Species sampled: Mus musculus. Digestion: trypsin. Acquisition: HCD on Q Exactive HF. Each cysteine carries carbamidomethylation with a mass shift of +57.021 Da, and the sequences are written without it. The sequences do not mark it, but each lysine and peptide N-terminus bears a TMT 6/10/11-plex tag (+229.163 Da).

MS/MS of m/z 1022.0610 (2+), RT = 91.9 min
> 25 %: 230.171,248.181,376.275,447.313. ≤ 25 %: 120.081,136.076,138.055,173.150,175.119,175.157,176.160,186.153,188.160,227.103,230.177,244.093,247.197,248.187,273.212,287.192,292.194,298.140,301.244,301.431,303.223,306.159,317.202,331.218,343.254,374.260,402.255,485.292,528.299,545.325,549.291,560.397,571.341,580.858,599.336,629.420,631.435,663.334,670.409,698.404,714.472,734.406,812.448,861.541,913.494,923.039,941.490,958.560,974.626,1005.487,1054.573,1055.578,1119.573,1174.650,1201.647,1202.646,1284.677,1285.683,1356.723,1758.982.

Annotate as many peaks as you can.
376.275 = y(1) +K, 447.313 = y(2) +A, 560.397 = y(3) +I, 631.435 = y(4) +A, 331.218 = b(1) +T, 549.291 = b(3) +SM, 663.334 = b(4) +N, 1005.487 = b(7) +VNE, 714.472 = y(5)-CH4SO, 861.541 = y(6)-CH4SO, 974.626 = y(7)-CH4SO, 303.223 = a(1), 120.081 = Imm-F, 230.171 = whole tag

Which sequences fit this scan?
TSMNVNEIFM[Oxidation]AIAK
Est. probability: 99%